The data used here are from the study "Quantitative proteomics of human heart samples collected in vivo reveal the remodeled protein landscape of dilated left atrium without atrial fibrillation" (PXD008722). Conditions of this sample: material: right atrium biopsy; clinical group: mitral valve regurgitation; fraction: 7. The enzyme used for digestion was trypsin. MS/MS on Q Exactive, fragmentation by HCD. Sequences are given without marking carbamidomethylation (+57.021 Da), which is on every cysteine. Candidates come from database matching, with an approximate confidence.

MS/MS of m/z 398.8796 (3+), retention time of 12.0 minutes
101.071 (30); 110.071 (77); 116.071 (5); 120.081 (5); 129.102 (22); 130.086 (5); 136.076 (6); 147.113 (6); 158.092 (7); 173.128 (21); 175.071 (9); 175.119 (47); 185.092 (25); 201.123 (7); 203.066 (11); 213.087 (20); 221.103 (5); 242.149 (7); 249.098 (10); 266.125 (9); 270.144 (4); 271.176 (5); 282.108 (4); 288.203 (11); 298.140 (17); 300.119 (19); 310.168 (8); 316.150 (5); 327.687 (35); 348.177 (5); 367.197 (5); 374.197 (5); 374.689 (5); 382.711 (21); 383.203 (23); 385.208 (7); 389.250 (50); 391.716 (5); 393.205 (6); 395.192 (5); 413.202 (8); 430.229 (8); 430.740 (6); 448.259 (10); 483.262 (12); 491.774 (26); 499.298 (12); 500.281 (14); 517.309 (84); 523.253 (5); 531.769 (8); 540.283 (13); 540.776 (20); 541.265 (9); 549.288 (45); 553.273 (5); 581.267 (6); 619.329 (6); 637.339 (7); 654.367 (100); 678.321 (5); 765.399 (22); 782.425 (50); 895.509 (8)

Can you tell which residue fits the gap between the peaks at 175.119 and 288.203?
A residue mass of 113.084, that of leucine or isoleucine (L/I), matches the observed gap of 113.084.

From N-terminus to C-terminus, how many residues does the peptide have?
10 residues.

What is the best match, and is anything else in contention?
PDSLQHQTIR [99%]

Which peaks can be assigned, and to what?
175.119 y1; 288.203 y2; 389.250 y3; 517.309 y4; 654.367 y5; 327.687 y5(2+); 782.425 y6; 391.716 y6(2+); 895.509 y7; 448.259 y7(2+); 491.774 y8(2+); 549.288 y9(2+); 213.087 b2; 300.119 b3; 413.202 b4; 541.265 b5; 678.321 b6; 158.092 y1-NH3; 271.176 y2-NH3; 499.298 y4-H2O; 500.281 y4-NH3; 637.339 y5-NH3; 765.399 y6-NH3; 382.711 y6-H2O(2+); 383.203 y6-NH3(2+); 483.262 y8-NH3(2+); 540.283 y9-H2O(2+); 540.776 y9-NH3(2+); 282.108 b3-H2O; 395.192 b4-H2O; 523.253 b5-H2O; 185.092 a2; 385.208 a4; 393.205 parent-NH3(3+); 173.128 internal SL-CO; 175.071 internal DS-CO; 201.123 internal SL; 203.066 internal DS; 242.149 internal LQ; 266.125 internal QH; 298.140 internal DSL-H2O; 316.150 internal DSL; 101.071 imm. Q; 110.071 imm. H

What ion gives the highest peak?
What appears at m/z 654.367 is y5, namely the last 5 residues (HQTIR), charge 1+.

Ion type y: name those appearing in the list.
y1, y2, y3, y4, y5, y6, y7, y8 and y9.

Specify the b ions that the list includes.
b2, b3, b4, b5 and b6.